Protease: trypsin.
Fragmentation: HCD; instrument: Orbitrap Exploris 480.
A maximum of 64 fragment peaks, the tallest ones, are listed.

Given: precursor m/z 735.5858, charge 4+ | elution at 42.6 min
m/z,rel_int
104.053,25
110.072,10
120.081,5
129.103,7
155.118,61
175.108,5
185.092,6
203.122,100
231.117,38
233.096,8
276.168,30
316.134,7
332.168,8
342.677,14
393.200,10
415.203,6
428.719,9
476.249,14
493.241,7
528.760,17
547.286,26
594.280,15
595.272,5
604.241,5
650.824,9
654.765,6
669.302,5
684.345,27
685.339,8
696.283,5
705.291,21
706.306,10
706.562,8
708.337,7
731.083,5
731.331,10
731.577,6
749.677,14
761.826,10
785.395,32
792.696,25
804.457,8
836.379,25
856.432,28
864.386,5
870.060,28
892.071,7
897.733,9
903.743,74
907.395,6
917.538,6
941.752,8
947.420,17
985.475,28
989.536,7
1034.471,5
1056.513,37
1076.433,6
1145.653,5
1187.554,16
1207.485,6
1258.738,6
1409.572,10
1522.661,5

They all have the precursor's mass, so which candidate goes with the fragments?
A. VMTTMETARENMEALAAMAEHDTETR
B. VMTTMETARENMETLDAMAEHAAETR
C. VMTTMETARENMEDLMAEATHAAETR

C - VMTTMETARENMEDLMAEATHAAETR. For the b and y ions, the match counts are 10 for A, 14 for B and 25 for C.

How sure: confident, 99%
Peaks accounted for:
276.168 y(2) +TR
476.249 y(4) +AE
547.286 y(5) +A
684.345 y(6) +H
342.677 y(6) 2+
785.395 y(7) +T
393.200 y(7) 2+
856.432 y(8) +A
428.719 y(8) 2+
985.475 y(9) +E
493.241 y(9) 2+
1056.513 y(10) +A
528.760 y(10) 2+
1187.554 y(11) +M
594.280 y(11) 2+
650.824 y(12) 2+ +L
708.337 y(13) 2+ +D
749.677 y(20) 3+
792.696 y(21) 3+ +E
836.379 y(22) 3+ +M
870.060 y(23) 3+ +T
903.743 y(24) 3+ +T
947.420 y(25) 3+ +M
231.117 b(2) +VM
332.168 b(3) +T
415.203 b(4)-H2O
203.122 a(2)
731.083 parent-H2O 4+
731.331 parent-NH3 4+
233.096 MT internal
104.053 Imm-M
110.072 Imm-H
731.577 parent-NH3 4+ isotope